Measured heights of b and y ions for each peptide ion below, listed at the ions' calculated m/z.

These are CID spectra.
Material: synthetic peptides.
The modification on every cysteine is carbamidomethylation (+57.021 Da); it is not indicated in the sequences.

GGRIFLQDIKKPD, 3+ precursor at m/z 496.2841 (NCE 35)
180.100 1 y3^2
231.098 26 y2
244.147 6 y4^2
266.156 3 b5^2
271.151 8 b3
300.689 100 y5^2
322.698 16 b6^2
358.203 16 y6^2
359.193 37 y3
384.235 10 b4
386.727 22 b7^2
422.232 26 y7^2
444.240 14 b8^2
478.774 24 y8^2
487.287 50 y4
500.782 1 b9^2
531.304 45 b5
552.308 9 y9^2
600.372 23 y5
608.850 7 y10^2
628.877 35 b11^2
644.388 63 b6
677.404 22 b12^2
686.901 3 y11^2
715.398 52 y6
715.412 52 y12^2
772.446 18 b7
843.457 6 y7
887.473 72 b8
956.541 1 y8
1000.557 12 b9
1128.652 3 b10

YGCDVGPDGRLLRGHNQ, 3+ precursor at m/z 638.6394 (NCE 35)
221.092 4 b2
228.104 1 y4^2
261.119 2 y2
306.154 1 y5^2
381.123 11 b3
398.178 1 y3
419.238 1 y7^2
455.200 1 y4
496.150 18 b4
497.289 4 y8^2
525.799 51 y9^2
539.225 1 b10^2
583.313 3 y10^2
595.218 14 b5
611.301 3 y5
631.839 6 y11^2
652.240 14 b6
652.309 14 b12^2
660.350 100 y12^2
709.884 50 y13^2
724.385 1 y6
730.359 2 b13^2
749.292 1 b7
758.870 10 b14^2
767.398 74 y14^2
827.399 26 b15^2
837.469 2 y7
847.413 53 y15^2
864.319 10 b8
875.924 67 y16^2
884.421 28 b16^2
921.341 1 b9
1050.592 1 y9
1077.442 1 b10
1165.619 1 y10
1190.526 1 b11
1303.610 1 b12
1319.693 1 y12
1459.711 1 b13

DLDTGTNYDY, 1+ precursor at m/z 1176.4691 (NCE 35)
344.145 1 b3
445.193 3 b4
460.171 1 y3
502.214 4 b5
574.214 28 y4
603.262 14 b6
675.262 6 y5
717.305 17 b7
732.284 16 y6
833.331 30 y7
880.368 100 b8
948.358 21 y8
995.395 71 b9
1061.442 1 y9

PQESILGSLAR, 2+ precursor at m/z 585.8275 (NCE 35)
175.119 2 y1
226.119 34 b2
246.156 4 y2
252.150 1 y5^2
355.161 39 b3
359.240 5 y3
365.235 1 y7^2
442.193 11 b4
446.272 12 y4
473.272 1 y9^2
503.294 83 y5
537.301 21 y10^2
555.277 13 b5
616.378 79 y6
668.361 20 b6
725.383 2 b7
729.462 21 y7
812.415 1 b8
816.494 51 y8
925.499 1 b9
945.536 100 y9
996.536 2 b10
1073.595 8 y10

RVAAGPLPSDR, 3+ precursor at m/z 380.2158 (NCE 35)
164.111 1 b3^2
175.119 2 y1
189.093 1 y3^2
228.140 1 b5^2
237.619 41 y4^2
256.177 1 b2
276.666 60 b6^2
290.146 1 y2
294.161 1 y5^2
327.214 1 b3
333.208 96 b7^2
342.687 5 y6^2
371.198 22 y7^2
398.251 1 b4
406.717 1 y8^2
425.251 1 b9^2
455.272 14 b5
474.231 100 y4
491.769 1 y10^2
552.325 1 b6
587.315 2 y5
665.409 15 b7
684.367 1 y6
741.389 1 y7
812.426 1 y8

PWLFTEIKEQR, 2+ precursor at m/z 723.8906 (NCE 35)
284.139 45 b2
303.178 26 y2
337.203 1 y5^2
397.223 33 b3
401.725 2 y6^2
432.220 23 y3
452.248 11 y7^2
508.284 5 b8^2
525.783 12 y8^2
544.292 10 b4
560.315 28 y4
582.325 38 y9^2
645.340 6 b5
673.399 39 y5
675.364 44 y10^2
774.382 18 b6
802.442 33 y6
887.466 14 b7
903.489 63 y7
1015.561 12 b8
1050.558 100 y8
1144.604 25 b9
1163.642 71 y9
1272.662 11 b10
1349.721 4 y10

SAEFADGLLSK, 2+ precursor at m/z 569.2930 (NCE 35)
159.076 1 b2
234.145 25 y2
259.171 2 y5^2
288.119 31 b3
347.229 32 y3
352.203 2 y7^2
435.187 27 b4
460.313 7 y4
490.258 48 y9^2
506.225 25 b5
517.334 34 y5
525.777 5 y10^2
621.251 15 b6
632.361 63 y6
678.273 3 b7
703.398 92 y7
791.357 18 b8
850.467 100 y8
904.441 26 b9
979.509 52 y9
991.473 8 b10
1050.547 1 y10

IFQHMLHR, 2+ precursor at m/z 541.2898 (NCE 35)
175.119 17 y1
261.160 16 b2
312.178 27 y2
329.163 5 b5^2
347.184 21 y5^2
389.218 7 b3
411.214 28 y6^2
425.262 44 y3
454.234 12 b7^2
484.748 88 y7^2
526.277 25 b4
556.302 56 y4
657.318 28 b5
693.361 100 y5
770.402 25 b6
821.420 56 y6
907.461 35 b7
968.488 3 y7

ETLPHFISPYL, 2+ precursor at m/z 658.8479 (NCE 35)
231.098 1 b2
295.165 15 y2
344.182 4 b3
363.184 1 b6^2
392.218 100 y3
441.234 4 b4
463.243 1 b8^2
479.250 63 y4
487.261 22 y8^2
511.769 14 b9^2
578.293 7 b5
592.334 10 y5
593.301 80 b10^2
594.327 20 y10^2
725.362 3 b6
739.403 3 y6
838.446 49 b7
876.461 3 y7
925.478 72 b8
973.514 26 y8
1022.531 2 b9
1086.598 6 y9
1185.594 10 b10

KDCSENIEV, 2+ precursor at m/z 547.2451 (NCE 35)
244.129 1 b2
247.129 11 y2
360.213 3 y3
367.642 1 b6^2
404.160 2 b3
424.184 13 b7^2
488.706 100 b8^2
491.192 2 b4
603.298 1 y5
620.234 7 b5
690.330 3 y6
734.277 10 b6
847.361 67 b7
850.361 1 y7
965.388 1 y8
976.404 40 b8

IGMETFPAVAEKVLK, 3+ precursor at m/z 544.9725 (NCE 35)
171.113 3 b2
180.136 1 y3^2
244.184 1 y4^2
260.197 1 y2
302.153 2 b3
344.224 2 y6^2
359.265 1 y3
393.758 1 y7^2
429.276 1 y8^2
431.196 3 b4
477.803 12 y9^2
487.360 1 y4
532.244 1 b5
551.337 2 y10^2
601.861 19 y11^2
616.403 1 y5
637.826 1 b12^2
666.382 38 y12^2
679.312 1 b6
687.360 5 b13^2
687.440 5 y6
731.902 51 y13^2
743.902 1 b14^2
760.413 100 y14^2
776.365 1 b7
786.508 2 y7
847.402 2 b8
857.545 1 y8
946.470 1 b9
954.598 4 y9
1017.507 1 b10
1101.667 1 y10
1146.550 1 b11
1202.714 1 y11
1331.757 1 y12
1373.713 1 b13

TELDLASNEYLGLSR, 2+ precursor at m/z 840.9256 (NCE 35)
231.098 1 b2
262.151 11 y2
344.182 4 b3
375.235 5 y3
419.227 1 y7^2
432.257 48 y4
459.209 10 b4
476.248 1 y8^2
545.341 29 y5
555.283 3 y10^2
572.293 11 b5
611.825 2 y11^2
643.330 21 b6
669.338 1 y12^2
708.404 34 y6
725.880 23 y13^2
730.362 7 b7
790.402 1 y14^2
837.446 1 y7
844.405 1 b8
951.489 28 y8
973.447 12 b9
1038.521 100 y9
1109.559 72 y10
1136.511 12 b10
1222.643 15 y11
1249.595 20 b11
1306.616 4 b12
1337.670 13 y12
1419.700 15 b13
1450.754 5 y13
1506.732 4 b14

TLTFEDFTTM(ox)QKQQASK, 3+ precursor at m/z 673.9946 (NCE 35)
215.139 3 b2
217.124 1 y4^2
234.145 1 y2
281.153 1 y5^2
305.182 1 y3
316.187 1 b3
345.201 1 y6^2
433.241 1 y4
463.255 1 b4
482.748 1 y8^2
533.271 1 y9^2
561.299 1 y5
583.795 2 y10^2
592.298 1 b5
657.330 6 y11^2
689.394 1 y6
707.325 1 b6
714.843 8 y12^2
730.342 1 b12^2
779.364 15 y13^2
794.372 1 b13^2
817.453 1 y7
852.898 21 y14^2
854.393 1 b7
858.401 1 b14^2
893.919 1 b15^2
903.422 100 y15^2
937.435 1 b16^2
955.441 1 b8
959.964 1 y16^2
1056.488 1 b9
1065.536 1 y9
1166.583 1 y10
1203.524 1 b10
1313.652 1 y11
1331.582 1 b11
1459.677 1 b12